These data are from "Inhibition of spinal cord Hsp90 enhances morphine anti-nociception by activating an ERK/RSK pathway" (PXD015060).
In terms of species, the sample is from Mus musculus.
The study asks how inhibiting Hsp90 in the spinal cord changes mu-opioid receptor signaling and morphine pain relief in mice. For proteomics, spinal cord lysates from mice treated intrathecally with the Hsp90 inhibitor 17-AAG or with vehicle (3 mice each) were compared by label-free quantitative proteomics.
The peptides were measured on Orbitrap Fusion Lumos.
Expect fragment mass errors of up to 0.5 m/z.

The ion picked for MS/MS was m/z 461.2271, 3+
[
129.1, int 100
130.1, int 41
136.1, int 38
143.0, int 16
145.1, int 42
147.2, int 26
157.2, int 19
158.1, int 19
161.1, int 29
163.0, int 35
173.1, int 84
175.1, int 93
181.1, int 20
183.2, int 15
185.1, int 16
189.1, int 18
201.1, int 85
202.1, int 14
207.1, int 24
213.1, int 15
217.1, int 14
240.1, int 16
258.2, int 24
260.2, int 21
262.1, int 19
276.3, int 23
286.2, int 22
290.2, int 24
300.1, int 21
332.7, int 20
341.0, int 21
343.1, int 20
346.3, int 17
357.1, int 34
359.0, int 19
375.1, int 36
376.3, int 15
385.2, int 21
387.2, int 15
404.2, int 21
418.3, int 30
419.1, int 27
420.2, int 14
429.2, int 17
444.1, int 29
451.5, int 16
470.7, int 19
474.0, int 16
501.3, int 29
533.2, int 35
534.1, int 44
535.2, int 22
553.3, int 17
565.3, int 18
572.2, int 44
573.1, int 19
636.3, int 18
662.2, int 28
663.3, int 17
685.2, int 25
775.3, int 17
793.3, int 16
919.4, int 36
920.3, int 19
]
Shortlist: {"EKGEGALPT(ph)GKSK": "fair", "EKGEGALPTGKS(ph)K": "speculative"}
Protein: Protein LYRIC (Mtdh, Q80WJ7)
Neutral mass: 1380.659 Da
Annotation for the leading candidate:
147.2: y1
419.1: y4
534.1: y10^2
258.2: b2
158.1: b3^2
444.1: b4
501.3: b5
572.2: b6
685.2: b7
343.1: b7^2
129.1: y1-H2O
217.1: y2-NH3
300.1: y6-H3PO4^2
793.3: y7-NH3
240.1: b2-H2O
573.1: b6 isotope